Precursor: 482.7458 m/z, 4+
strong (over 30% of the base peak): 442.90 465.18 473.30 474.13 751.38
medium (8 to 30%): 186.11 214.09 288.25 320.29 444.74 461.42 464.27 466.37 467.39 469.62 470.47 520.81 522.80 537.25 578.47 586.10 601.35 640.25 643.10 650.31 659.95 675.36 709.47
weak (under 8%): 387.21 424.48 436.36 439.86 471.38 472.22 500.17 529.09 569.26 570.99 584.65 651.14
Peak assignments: 442.90: y(8)++, 520.81: y(10)++, 578.47: y(11)++, 643.10: y(12)++, 537.25: y(15)+++, 320.29: b(2), 387.21: b(6)++, 444.74: b(7)++, 473.30: b(8)++, 522.80: b(9)++, 569.26: y(11)-H2O++, 464.27: b(8)-H2O++
Proposed peptide: YRPLNEDGVSSEGIVHR
Confidence in the match: 90%
PTMs: none | Formula: C82H130N26O28 | Monoisotopic mass: 1926.9548 Da | Bonds covered: 6 of 16 | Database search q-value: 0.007 | Protein's organism: Magallana gigas

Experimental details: Sample source (organism): Magallana gigas. Sample details: material: gill mitochondria. The proteins had been digested by trypsin. The peptide ions were fragmented by CID. Expect fragment mass errors of up to 0.5 m/z.